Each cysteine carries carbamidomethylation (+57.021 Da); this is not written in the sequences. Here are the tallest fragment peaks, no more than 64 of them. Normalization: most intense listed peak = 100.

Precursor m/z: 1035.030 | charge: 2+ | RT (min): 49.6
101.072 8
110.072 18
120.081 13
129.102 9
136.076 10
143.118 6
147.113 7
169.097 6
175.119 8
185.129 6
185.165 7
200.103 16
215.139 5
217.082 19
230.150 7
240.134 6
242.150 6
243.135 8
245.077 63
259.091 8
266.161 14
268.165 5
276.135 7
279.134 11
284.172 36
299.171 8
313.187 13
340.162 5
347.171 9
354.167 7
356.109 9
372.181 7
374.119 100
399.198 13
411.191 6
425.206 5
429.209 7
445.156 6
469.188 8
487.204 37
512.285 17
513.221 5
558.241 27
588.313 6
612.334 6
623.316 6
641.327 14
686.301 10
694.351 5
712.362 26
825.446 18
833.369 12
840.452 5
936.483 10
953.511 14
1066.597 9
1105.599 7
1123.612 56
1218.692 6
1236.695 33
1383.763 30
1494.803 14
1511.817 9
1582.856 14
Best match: DEELAQFLGLQIAELDHK
Probability: 99%
Competing matches: none found
Modified residues: none
Molecular formula: C92H145N23O31
Monoisotopic mass: 2068.0477 Da
Bond coverage: 16 of 17
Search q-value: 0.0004
Measured neutral mass: 2068.045 Da
Order not shown by the fragments: D1-E2
Peak assignments: 147.11 y1, 284.17 y2, 399.20 y3, 512.29 y4, 641.33 y5, 712.36 y6, 825.45 y7, 953.51 y8, 1066.60 y9, 1123.61 y10, 1236.70 y11, 1383.76 y12, 1511.82 y13, 1582.86 y14, 245.08 b2, 374.12 b3, 487.20 b4, 558.24 b5, 686.30 b6, 833.37 b7, 129.10 y1-H2O, 266.16 y2-H2O, 623.32 y5-H2O, 694.35 y6-H2O, 936.48 y8-NH3, 1105.60 y10-H2O, 1218.69 y11-H2O, 1494.80 y13-NH3, 356.11 b3-H2O, 469.19 b4-H2O, 217.08 a2, 185.13 internal LA, 200.10 internal AQ, 215.14 internal EL-CO, 242.15 internal LQ, 243.14 internal EL, 259.09 internal EE, 276.14 internal QF, 299.17 internal GLQ, 313.19 internal LAQ, 347.17 internal AQF, 101.07 imm Q, 110.07 imm H, 120.08 imm F

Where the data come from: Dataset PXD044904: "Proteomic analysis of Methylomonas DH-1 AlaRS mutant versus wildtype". The material is from Methylomonas sp. Conditions of this sample: strain: DH-1; material: cells; medium: nitrate mineral salts medium with 20% methane. The proteins were cleaved with trypsin. Note that the data were acquired on Q Exactive Plus with HCD fragmentation.